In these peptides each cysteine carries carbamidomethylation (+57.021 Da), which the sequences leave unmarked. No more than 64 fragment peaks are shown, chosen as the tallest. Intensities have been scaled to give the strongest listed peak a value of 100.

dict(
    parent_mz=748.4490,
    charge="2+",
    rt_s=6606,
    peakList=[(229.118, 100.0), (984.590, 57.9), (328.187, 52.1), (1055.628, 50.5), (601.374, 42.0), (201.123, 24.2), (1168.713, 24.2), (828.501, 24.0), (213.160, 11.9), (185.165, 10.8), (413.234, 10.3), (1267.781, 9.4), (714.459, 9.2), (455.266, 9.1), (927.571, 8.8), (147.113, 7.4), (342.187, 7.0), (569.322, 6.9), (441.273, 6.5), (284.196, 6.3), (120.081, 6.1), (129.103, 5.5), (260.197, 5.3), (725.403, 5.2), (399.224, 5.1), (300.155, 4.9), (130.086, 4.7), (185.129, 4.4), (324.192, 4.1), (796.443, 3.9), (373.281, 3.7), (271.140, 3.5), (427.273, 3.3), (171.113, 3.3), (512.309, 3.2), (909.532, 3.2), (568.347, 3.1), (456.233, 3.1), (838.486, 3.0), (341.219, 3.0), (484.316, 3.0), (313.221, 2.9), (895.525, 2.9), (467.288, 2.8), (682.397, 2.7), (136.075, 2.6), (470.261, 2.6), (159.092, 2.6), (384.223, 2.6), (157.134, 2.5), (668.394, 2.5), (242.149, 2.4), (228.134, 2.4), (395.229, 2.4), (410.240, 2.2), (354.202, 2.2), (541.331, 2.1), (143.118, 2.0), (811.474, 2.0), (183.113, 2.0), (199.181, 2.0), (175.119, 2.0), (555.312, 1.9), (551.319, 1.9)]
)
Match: VEVLAGVNLPMLIK
Match probability: 0.99
Other possibilities: none in contention
Modified residues: none; Monoisotopic mass: 1494.8844 Da; Error: -0.6 ppm; Share of listed intensity explained: 84%; Order taken from the database: V1-E2, P10-M11
Fragment assignments:
b2: 229.118
y9: 984.590
b3: 328.187
y10: 1055.628
y5: 601.374
a2: 201.123
y11: 1168.713
y7: 828.501
VL internal: 213.160
VL-CO internal: 185.165
y12: 1267.781
y6: 714.459
LPML internal: 455.266
y8: 927.571
y1: 147.113
LPM internal: 342.187
b4: 441.273
VLA internal: 284.196
y1-H2O: 129.103
y2: 260.197
y1-NH3: 130.086
LA internal: 185.129
y3: 373.281
GVN internal: 271.140
b5: 512.309
VLAG internal: 341.219
a5: 484.316
b9: 895.525
GVNL internal: 384.223
LA-CO internal: 157.134
b7: 668.394
LAG internal: 242.149
NL internal: 228.134
y7-NH3: 811.474
b6-H2O: 551.319

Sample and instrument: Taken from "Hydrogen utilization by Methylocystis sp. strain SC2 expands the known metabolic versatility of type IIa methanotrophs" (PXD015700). Sampled organism(s): Methylocystis hydrogenophila. The sample: strain: SC2; material: cells. The protease here was trypsin. The mass spectrometer used for acquisition was Q Exactive.